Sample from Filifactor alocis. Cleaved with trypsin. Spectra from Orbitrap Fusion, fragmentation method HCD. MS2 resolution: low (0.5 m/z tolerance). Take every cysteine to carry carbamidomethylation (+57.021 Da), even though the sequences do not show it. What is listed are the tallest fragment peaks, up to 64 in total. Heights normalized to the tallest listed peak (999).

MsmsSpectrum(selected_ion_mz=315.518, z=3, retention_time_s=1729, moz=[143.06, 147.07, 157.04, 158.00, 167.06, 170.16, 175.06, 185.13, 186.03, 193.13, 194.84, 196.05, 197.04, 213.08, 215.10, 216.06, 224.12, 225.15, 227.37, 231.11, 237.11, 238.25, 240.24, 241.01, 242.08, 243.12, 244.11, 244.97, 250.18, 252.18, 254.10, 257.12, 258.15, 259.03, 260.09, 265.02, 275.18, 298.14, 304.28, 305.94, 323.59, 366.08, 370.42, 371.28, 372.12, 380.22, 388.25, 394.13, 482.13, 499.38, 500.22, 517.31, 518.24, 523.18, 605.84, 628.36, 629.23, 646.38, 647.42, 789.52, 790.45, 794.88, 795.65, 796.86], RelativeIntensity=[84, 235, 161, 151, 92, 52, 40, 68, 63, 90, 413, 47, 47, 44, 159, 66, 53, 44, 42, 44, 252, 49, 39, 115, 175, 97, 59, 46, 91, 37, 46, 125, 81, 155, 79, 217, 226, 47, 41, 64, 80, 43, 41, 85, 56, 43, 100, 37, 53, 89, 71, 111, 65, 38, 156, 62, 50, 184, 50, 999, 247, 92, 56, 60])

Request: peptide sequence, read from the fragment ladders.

The precursor ion at m/z 315.518 carries charge 3+, so its neutral mass is 943.532 Da.

y series (read from the C-terminus; start 19.018, water plus a proton):
y1 147.07: +128.05 = K/Q
y2 275.18: +128.11 = K/Q
y3 388.25: +113.07 = L/I
y4 517.31: +129.06 = E
y5 646.38: +129.07 = E
Mass difference, last y ion to MH+: 298.16 = an unassigned stretch

That gives (298.16 Da)EEL(K/Q)(K/Q); these steps do not settle the rest. L = Leu or Ile.

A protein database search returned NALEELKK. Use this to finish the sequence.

298.16 Da is NAL, whose residues add up to 298.164.
Whole peptide: calculated 943.534 Da, measured 943.532.

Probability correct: 0.99
Peak assignments: y3^2+ (194.84); y1 (147.07); y2 (275.18); y5 (646.38); b4^2+ (215.10); y4^2+ (259.03); y2-H2O (257.12); y4 (517.31); y3 (388.25); y4-H2O^2+ (250.18); y3-NH3 or y6-H2O^2+ (371.28); y5^2+ (323.59); y5-H2O (628.36); y5 iso1 (647.42); y6^2+ (380.22)